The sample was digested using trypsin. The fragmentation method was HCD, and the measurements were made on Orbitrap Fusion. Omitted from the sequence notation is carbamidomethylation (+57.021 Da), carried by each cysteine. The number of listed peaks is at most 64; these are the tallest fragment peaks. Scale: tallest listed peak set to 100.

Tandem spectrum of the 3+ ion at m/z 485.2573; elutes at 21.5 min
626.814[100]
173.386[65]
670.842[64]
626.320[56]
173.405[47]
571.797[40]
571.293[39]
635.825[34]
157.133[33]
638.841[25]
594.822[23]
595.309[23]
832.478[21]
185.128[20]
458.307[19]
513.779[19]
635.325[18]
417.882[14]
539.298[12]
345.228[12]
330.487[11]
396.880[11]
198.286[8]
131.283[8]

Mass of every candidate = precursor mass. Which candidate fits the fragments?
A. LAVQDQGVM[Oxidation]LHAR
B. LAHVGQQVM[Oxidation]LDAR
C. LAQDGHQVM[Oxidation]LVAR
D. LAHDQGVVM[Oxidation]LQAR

Pick C, LAQDGHQVM[Oxidation]LVAR. The matched b and y ions number 3 for A, 3 for B, 8 for C and 4 for D.

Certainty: 0.99
Matched peaks: y11-17^2 at 626.814, y12^2 at 670.842, y11-18^2 at 626.320, y10^2 M+1 at 571.797, y10^2 at 571.293, a2 at 157.133, y12-64^2 at 638.841, y7 at 832.478, b2 at 185.128, y4 at 458.307, y9^2 at 513.779, y11^2 at 635.325, y10-64^2 at 539.298, y3 at 345.228